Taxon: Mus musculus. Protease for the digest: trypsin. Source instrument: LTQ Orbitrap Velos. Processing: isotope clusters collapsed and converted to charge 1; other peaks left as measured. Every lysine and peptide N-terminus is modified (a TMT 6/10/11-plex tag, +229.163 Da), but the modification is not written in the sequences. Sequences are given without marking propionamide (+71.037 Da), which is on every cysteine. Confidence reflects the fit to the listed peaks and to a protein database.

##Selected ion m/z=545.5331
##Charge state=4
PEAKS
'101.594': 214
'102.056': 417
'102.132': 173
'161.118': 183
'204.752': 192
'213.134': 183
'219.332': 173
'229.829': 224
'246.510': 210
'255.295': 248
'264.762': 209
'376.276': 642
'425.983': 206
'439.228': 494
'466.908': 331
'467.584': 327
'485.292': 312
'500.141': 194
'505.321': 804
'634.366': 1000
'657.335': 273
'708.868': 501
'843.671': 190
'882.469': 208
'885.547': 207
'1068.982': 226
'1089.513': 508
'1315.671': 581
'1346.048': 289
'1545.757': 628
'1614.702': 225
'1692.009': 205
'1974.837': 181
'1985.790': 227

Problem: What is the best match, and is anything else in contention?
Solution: KHNMCGDTEEEK 98%

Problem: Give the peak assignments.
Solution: 102.056 immonium E; 376.276 y1; 439.228 b7+++; 485.292 b4++; 505.321 y2; 634.366 y3; 708.868 b8++; 1315.671 b7; 1545.757 b9

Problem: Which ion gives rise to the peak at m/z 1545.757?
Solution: For m/z 1545.757, the assignment is b9: the first 9 residues (KHNMCGDTE), charge 1+.

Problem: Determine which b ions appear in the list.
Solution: b4, b7, b8 and b9.